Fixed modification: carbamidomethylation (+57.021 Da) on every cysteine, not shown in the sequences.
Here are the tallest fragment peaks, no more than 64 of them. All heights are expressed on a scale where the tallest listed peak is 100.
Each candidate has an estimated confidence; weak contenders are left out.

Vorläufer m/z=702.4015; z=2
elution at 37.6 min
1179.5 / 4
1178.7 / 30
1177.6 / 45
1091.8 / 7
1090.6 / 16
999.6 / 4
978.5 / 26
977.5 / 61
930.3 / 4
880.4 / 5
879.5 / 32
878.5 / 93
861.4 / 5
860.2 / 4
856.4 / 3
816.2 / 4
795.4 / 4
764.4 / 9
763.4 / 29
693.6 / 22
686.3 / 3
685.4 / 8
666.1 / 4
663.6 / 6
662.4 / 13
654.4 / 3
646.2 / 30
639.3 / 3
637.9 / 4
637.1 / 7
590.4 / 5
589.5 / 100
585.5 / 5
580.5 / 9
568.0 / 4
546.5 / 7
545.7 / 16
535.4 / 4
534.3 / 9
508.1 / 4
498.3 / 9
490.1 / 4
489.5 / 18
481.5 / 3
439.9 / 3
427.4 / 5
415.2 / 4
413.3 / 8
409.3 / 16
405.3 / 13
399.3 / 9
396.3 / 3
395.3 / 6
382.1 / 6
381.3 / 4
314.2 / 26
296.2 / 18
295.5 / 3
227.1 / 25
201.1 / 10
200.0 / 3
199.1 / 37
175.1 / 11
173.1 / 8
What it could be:
  LLSLVDTKEVMR (0.99)
Modified residues: none; Chemical formula: C61H110N16O19S; Calculated monoisotopic mass: 1402.7854 Da; Mass error: +2.2 ppm; Intensity explained: 82%; Cleavages seen: 10 of 11; Precursor neutral mass: 1402.788 Da; Residues the ladder does not order: V10-M11
Explained peaks: 175.1 -> y1 | 405.3 -> y3 | 534.3 -> y4 | 662.4 -> y5 | 763.4 -> y6 | 878.5 -> y7 | 439.9 -> y7^2 | 977.5 -> y8 | 489.5 -> y8^2 | 1090.6 -> y9 | 545.7 -> y9^2 | 1177.6 -> y10 | 589.5 -> y10^2 | 646.2 -> y11^2 | 227.1 -> b2 | 314.2 -> b3 | 999.6 -> b9 | 861.4 -> y7-NH3 | 580.5 -> y10-H2O^2 | 296.2 -> b3-H2O | 409.3 -> b4-H2O | 199.1 -> a2 | 399.3 -> a4 | 498.3 -> a5 | 693.6 -> prec-H2O^2 | 535.4 -> y4 isotope | 764.4 -> y6 isotope | 879.5 -> y7 isotope | 978.5 -> y8 isotope | 1091.8 -> y9 isotope | 1178.7 -> y10 isotope

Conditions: The biological source of the sample is Arabidopsis thaliana. Proteolytic enzyme: trypsin. Instrument: Orbitrap Fusion. The fragment scans are low resolution (about ±0.5 m/z).